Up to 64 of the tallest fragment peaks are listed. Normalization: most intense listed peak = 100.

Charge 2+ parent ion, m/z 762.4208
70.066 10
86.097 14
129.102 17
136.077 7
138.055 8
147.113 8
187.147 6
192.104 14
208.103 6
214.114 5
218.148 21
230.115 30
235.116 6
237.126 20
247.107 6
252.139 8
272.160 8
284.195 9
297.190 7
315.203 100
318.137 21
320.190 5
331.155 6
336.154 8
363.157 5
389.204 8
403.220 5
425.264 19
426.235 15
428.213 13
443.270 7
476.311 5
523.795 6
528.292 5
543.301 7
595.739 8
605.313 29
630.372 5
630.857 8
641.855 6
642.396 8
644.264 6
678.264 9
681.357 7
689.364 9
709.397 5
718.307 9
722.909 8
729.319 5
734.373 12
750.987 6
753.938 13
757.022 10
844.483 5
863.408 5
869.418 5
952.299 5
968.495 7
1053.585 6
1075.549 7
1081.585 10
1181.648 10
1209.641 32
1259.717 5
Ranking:
#1 YTAIERPHIQPAK	0.99
Formula: C69H110N20O19; Error: +0.9 ppm; Share of listed intensity explained: 55%; Bonds covered: 8 of 12; Protein match: Uncharacterized protein LOC100576320 (100576320, A0A7M7GMT6); Position in protein: 155-167; Taxon: Apis mellifera; Neutral mass: 1522.827 Da; Order taken from the database: Y1-T2, I4-R6, P7-H8
Marked peaks:
70.066 10 P immonium
86.097 14 L/I immonium
129.102 17 y1-H2O
136.077 7 Y immonium
138.055 8 ?
147.113 8 y1
187.147 6 ?
192.104 14 ?
208.103 6 ?
214.114 5 ?
218.148 21 y2
230.115 30 ?
235.116 6 internal PH
237.126 20 a2
247.107 6 b2-H2O
252.139 8 ?
272.160 8 ?
284.195 9 ?
297.190 7 y3-H2O
315.203 100 y3
318.137 21 b3-H2O
320.190 5 ?
331.155 6 ?
336.154 8 b3
363.157 5 ?
389.204 8 ?
403.220 5 ?
425.264 19 ?
426.235 15 y4-NH3
428.213 13 ?
443.270 7 y4
476.311 5 ?
523.795 6 ?
528.292 5 ?
543.301 7 ?
595.739 8 ?
605.313 29 b10(2+)
630.372 5 y11(2+)
630.857 8 ?
641.855 6 ?
642.396 8 ?
644.264 6 ?
678.264 9 ?
681.357 7 ?
689.364 9 b12(2+)
709.397 5 ?
718.307 9 ?
722.909 8 ?
729.319 5 ?
734.373 12 b6
750.987 6 ?
753.938 13 ?
757.022 10 ?
844.483 5 ?
863.408 5 ?
869.418 5 ?
952.299 5 ?
968.495 7 b8
1053.585 6 a9
1075.549 7 ?
1081.585 10 b9
1181.648 10 a10
1209.641 32 b10
1259.717 5 y11

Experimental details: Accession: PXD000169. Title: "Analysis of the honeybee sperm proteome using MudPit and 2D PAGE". Sample from Apis mellifera. Semen from mature males pooled, sperm pelleted by repeated centrifugation in Hayes solution; trypsin digestion; MudPIT: strong cation exchange then C18 reverse-phase HPLC on Agilent QTOF; 2D PAGE spots on C18 with Agilent ion trap. Experimental condition: material: sperm; time: adult male, 2-3 weeks after emergence; method: MudPIT, strong cation exchange then C18, Agilent QTOF. Proteins were cut into peptides with trypsin.